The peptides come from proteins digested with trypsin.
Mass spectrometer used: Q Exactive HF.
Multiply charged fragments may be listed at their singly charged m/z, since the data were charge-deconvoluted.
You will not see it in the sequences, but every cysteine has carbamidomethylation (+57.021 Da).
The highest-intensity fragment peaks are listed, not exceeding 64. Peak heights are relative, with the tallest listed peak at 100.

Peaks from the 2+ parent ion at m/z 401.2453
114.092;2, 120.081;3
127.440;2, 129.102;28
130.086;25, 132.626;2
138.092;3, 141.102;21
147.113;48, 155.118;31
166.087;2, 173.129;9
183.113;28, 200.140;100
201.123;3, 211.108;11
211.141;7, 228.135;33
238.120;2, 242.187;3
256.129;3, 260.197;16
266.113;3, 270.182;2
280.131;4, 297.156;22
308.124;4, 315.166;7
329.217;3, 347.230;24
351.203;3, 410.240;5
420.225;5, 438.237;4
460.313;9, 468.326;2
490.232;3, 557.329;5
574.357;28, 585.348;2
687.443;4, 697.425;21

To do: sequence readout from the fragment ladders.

The 2+ precursor at m/z 401.2453 corresponds to a neutral mass of 800.476 Da.

Series: y; read from: C-terminus; start: water plus a proton (19.018):
y1 147.113: +128.095 = K
y2 260.197: +113.084 = L/I
y3 347.230: +87.033 = S
y4 460.313: +113.083 = L/I
y5 574.357: +114.044 = N
y6 687.443: +113.086 = L/I
Step from the final y ion to the whole peptide (MH+): 114.04 = N

The matching peptide is NINLSIK; 800.476 Da is its calculated mass. Telling L from I takes more than these masses.

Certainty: firm
Fragment assignments:
a2+ 200.140
y1+ 147.113
b2+ 228.135
y5+ 574.357
y1-H2O+ 129.102
int LS-H2O 183.113
y1-NH3+ 130.086
y3+ 347.230
int NLS-H2O 297.156
y2+ 260.197
b2-NH3+ 211.108
y4+ 460.313
int LS-CO 173.129
int NLS 315.166
y5-NH3+ 557.329
y6+ 687.443
b4-NH3+ 438.237
int LS 201.123
y2-H2O+ 242.187
y3-H2O+ 329.217